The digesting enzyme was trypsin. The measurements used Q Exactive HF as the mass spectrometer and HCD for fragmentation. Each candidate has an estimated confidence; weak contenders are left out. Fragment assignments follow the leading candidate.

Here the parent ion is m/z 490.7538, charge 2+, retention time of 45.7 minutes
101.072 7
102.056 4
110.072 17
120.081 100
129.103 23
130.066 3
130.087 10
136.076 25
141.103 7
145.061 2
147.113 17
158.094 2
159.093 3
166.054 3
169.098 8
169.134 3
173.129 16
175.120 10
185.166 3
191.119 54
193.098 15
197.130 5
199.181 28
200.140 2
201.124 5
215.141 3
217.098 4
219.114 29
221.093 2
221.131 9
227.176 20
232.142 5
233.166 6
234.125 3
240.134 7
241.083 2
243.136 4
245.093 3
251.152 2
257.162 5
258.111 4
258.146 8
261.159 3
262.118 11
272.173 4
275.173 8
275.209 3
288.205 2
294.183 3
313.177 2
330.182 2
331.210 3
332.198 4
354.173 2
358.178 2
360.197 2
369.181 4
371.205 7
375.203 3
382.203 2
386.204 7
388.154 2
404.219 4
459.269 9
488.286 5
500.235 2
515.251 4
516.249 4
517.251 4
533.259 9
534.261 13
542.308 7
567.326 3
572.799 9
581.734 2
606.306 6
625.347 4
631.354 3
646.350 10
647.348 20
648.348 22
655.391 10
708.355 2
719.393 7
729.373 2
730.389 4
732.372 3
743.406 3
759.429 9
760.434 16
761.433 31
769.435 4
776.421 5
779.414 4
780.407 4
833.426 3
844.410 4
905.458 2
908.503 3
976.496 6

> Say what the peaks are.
{"y1": 175.120, "y2": 232.142, "y3": 331.210, "y4": 459.269, "y5": 606.306, "y6": 719.393, "y6^2": 360.197, "y7": 833.426, "b2": 262.118, "b3": 375.203, "y1-17": 158.094, "y5-64": 542.308, "y6-64": 655.391, "y7-64": 769.435, "b2-17": 245.093, "b3-17": 358.178, "a2": 234.125, "imm(Q)": 101.072, "imm(F)": 120.081}

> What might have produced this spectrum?
FNLM(ox)QVGR (confidence 0.99)

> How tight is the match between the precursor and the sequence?
From the calculated m/z, 490.7527, an error of +2.2 ppm follows.